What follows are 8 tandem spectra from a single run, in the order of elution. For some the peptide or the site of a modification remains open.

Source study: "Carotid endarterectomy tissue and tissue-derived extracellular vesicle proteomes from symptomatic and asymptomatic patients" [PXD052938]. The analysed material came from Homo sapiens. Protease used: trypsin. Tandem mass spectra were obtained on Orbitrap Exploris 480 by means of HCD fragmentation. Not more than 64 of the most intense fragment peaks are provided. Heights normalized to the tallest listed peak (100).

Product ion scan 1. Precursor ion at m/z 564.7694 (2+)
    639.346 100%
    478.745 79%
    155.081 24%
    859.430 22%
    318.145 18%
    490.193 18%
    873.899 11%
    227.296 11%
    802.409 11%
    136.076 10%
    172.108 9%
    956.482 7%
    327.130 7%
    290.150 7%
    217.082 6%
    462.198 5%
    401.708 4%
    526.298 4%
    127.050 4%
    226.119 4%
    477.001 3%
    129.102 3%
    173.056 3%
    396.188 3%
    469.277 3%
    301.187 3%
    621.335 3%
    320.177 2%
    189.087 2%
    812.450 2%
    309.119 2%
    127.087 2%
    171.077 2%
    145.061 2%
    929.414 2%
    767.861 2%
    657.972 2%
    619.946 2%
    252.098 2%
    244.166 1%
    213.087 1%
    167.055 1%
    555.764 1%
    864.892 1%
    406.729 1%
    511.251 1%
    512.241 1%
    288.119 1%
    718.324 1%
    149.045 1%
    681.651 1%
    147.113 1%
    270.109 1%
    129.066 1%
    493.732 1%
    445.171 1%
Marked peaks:
- y1, 147.113
- y2, 244.166
- y3, 301.187
- y5, 469.277
- y6, 526.298
- y7, 639.346
- y7^2, 320.177
- y8, 802.409
- y8^2, 401.708
- y9, 859.430
- y10, 956.482
- y10^2, 478.745
- b2, 173.056
- b3, 270.109
- b4, 327.130
- b5, 490.193
- y1-H2O, 129.102
- b3-H2O, 252.098
- b4-H2O, 309.119
- a2, 145.061
- a5, 462.198
- precursor-H2O^2, 555.764
- PG-CO internal, 127.087
- AG internal, 129.066
- PG internal, 155.081
- P[Oxidation]G internal, 171.077
- DP internal, 213.087
- GPA internal, 226.119
- PGY internal, 318.145
- P[Oxidation]GPAG internal, 396.188
- imm(Y), 136.076
Leading candidate: GDPGYP[Oxidation]GPAGPK
Confidence: 90%
Runners-up: -
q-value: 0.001; Observed mass: 1127.524 Da

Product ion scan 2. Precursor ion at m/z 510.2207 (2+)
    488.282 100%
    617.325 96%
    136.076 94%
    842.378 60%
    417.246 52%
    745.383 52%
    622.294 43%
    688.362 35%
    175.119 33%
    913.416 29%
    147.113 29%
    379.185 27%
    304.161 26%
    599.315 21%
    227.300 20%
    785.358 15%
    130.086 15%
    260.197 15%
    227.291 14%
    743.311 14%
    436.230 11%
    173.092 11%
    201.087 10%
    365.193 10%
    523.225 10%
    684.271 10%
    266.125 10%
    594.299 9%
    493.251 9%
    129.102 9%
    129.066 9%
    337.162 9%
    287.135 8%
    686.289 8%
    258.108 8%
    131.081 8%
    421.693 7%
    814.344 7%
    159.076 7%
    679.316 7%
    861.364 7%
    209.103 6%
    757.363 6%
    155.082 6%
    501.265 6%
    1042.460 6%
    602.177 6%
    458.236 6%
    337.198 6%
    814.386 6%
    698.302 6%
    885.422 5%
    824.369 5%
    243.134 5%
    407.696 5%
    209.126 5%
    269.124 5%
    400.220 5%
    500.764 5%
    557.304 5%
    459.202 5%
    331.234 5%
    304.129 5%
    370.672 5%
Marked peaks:
- y1, 147.113
- y2, 260.197
- y3, 331.234
- y6, 698.302
- y7, 861.364
- b2, 159.076
- y1-H2O, 129.102
- y1-NH3, 130.086
- b3-H2O, 304.129
- a2, 131.081
- imm(Y), 136.076
Leading candidate: GTYTDC[Trioxidation]AIK
Confidence: 70%
Runners-up: -
Observed mass: 1018.427 Da

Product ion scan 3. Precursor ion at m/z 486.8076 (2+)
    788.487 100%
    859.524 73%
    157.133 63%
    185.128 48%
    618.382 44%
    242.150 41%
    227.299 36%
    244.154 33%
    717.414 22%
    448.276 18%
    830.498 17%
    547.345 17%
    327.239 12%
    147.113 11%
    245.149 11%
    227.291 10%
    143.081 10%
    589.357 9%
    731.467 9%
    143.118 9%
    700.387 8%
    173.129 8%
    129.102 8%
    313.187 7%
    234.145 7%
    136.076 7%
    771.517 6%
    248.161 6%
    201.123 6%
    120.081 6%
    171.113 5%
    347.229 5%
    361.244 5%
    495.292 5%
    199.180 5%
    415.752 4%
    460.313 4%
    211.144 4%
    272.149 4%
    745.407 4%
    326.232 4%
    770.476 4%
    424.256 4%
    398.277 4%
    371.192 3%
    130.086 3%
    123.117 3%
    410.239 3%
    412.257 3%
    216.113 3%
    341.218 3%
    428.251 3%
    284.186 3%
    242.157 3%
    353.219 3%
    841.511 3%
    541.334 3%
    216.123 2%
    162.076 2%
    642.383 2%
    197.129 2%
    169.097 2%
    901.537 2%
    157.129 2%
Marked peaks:
- y1, 147.113
- y2, 234.145
- y3, 347.229
- y4, 448.276
- y7, 731.467
- y8, 859.524
- b2, 242.150
- b3, 341.218
- b4, 412.257
- y1-H2O, 129.102
- y1-NH3, 130.086
- y8-H2O, 841.511
Leading candidate: LQVAITISK
Confidence: 99%
Runners-up: -
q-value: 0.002; Observed mass: 971.601 Da
Further peaks fit a co-eluting peptide: IAGLAVSLTK (2+, m/z 486.81): b2 185.128, y2 248.161, y3 361.244, y5 547.345, y6 618.382, y8 788.487

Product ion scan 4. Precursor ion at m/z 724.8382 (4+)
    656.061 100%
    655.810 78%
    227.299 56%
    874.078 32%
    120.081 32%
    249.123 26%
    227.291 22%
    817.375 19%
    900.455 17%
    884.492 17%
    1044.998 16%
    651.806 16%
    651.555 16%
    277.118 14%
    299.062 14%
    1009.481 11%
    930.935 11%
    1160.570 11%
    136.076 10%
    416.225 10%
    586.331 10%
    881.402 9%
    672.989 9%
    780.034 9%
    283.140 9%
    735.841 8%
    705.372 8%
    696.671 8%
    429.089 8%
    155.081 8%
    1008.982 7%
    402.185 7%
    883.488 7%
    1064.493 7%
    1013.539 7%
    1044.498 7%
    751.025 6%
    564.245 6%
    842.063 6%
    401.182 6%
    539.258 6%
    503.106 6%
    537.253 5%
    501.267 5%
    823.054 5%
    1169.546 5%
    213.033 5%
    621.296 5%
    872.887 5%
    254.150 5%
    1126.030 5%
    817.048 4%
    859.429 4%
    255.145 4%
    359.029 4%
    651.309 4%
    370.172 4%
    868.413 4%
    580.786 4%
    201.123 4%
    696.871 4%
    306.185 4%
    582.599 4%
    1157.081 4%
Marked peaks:
- y5^2, 306.185
- y12^2, 735.841
- y13^2, 817.375
- y14^2, 881.402
- y15^2, 930.935
- y17^2, 1008.982
- y17^3, 672.989
- y18^2, 1044.498
- y18^3, 696.671
- y19^2, 1126.030
- y19^3, 751.025
- y20^2, 1169.546
- y20^3, 780.034
- y23^3, 874.078
- y23^4, 655.810
- b2, 277.118
- y14-NH3^2, 872.887
- a2, 249.123
- PGQ internal, 283.140
- PGQS internal, 370.172
- imm(F), 120.081
- imm(Y), 136.076
- y23^4 iso1, 656.061
- y17^2 iso1, 1009.481
- y18^2 iso1, 1044.998
Leading candidate: FEPGQSYAGVVQYSH[Oxidation]SQM[Oxidation]QEHVSLR
Confidence: 30%
Runners-up: FEPGQSYAGVVQYSHSQM[Oxidation]QEH[Oxidation]VSLR (5%)
These differ only in where the modification sits.
Observed mass: 2895.324 Da

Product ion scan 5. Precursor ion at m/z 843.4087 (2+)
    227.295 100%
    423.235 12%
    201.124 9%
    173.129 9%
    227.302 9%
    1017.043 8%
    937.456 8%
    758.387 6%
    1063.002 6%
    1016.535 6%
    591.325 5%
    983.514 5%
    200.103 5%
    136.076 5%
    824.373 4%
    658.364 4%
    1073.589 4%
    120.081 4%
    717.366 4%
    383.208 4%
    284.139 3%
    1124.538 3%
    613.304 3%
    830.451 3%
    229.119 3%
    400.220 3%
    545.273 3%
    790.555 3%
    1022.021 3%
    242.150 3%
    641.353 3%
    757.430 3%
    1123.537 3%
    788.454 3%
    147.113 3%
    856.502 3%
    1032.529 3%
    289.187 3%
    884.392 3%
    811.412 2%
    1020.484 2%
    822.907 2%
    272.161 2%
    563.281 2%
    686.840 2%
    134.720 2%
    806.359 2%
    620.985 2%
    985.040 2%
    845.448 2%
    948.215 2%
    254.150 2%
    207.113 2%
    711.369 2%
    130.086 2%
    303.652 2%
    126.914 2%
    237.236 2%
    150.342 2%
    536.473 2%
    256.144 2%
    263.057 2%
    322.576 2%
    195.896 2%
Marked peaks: nothing assigned
Leading candidate: unidentified
Observed mass: 1684.803 Da

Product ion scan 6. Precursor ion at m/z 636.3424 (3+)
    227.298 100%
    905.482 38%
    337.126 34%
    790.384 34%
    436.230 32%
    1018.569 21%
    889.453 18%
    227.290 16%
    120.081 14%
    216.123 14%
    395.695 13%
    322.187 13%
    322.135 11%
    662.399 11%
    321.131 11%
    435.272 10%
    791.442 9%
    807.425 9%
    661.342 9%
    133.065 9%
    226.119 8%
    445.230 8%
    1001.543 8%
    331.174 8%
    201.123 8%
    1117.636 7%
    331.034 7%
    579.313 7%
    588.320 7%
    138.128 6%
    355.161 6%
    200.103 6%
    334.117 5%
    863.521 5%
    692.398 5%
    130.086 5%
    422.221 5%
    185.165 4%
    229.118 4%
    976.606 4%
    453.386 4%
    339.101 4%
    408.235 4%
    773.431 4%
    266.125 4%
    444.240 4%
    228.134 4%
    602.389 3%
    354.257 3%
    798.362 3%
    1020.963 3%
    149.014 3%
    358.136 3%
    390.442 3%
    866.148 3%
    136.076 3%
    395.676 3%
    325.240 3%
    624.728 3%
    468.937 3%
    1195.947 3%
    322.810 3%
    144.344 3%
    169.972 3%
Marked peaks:
- y2, 322.187
- y3, 435.272
- y5, 662.399
- y6, 791.442
- y7, 905.482
- y8, 1018.569
- y9, 1117.636
- b2, 266.125
- b4, 436.230
- b6, 661.342
- b6^2, 331.174
- b7, 790.384
- b7^2, 395.695
- b8, 889.453
- b8^2, 445.230
- y6-H2O, 773.431
- y7-H2O^2, 444.240
- y8-NH3, 1001.543
- a4, 408.235
- EV-CO internal, 201.123
- PQ internal, 226.119
- LN internal, 228.134
- EV internal, 229.118
- PQE internal, 355.161
- NEN internal, 358.136
- imm(F), 120.081
Leading candidate: HQGLPQEVLNENLLRF
Confidence: 99%
Runners-up: -
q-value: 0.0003; Observed mass: 1906.005 Da

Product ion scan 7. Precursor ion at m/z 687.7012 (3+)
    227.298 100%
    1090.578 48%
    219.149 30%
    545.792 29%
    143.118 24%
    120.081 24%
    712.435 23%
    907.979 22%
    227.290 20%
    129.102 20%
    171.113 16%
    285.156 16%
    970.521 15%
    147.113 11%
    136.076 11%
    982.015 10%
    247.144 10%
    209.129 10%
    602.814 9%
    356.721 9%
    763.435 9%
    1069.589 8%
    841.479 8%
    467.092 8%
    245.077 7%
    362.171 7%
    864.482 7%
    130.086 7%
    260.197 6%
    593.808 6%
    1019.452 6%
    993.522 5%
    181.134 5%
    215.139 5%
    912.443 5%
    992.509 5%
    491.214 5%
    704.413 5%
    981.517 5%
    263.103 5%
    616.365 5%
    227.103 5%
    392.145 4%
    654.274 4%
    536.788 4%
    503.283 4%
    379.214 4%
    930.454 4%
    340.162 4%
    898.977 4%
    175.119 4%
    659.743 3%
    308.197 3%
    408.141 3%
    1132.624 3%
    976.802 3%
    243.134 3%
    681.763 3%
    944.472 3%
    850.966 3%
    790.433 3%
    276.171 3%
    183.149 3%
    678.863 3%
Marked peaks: nothing assigned
Leading candidate: not identified
Observed mass: 2060.082 Da

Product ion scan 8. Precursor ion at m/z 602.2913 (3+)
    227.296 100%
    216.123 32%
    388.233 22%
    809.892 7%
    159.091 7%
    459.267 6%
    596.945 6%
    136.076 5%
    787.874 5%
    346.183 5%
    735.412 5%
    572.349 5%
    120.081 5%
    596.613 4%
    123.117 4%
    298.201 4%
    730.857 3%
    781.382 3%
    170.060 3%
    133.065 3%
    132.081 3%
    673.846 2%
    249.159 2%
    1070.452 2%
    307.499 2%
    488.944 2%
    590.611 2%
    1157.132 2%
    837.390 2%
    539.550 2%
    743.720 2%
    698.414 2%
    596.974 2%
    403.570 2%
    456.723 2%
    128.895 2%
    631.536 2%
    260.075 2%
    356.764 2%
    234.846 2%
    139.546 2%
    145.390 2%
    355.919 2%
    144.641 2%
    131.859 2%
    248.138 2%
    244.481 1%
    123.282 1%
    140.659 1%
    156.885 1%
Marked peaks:
- y3, 346.183
- y4, 459.267
- y5, 572.349
- y6, 735.412
- y12^2, 730.857
- y13^2, 781.382
- y14^2, 809.892
- b9, 1070.452
- precursor-NH3^3, 596.613
- imm(F), 120.081
- imm(Y), 136.076
- imm(W), 159.091
- precursor-NH3^3 iso1, 596.945
Leading candidate: WGTDEAQFIYILGNR plus a sodium ion in place of a proton (+21.982 Da), site not determined
Confidence: 90%
Runners-up: -
Observed mass: 1803.852 Da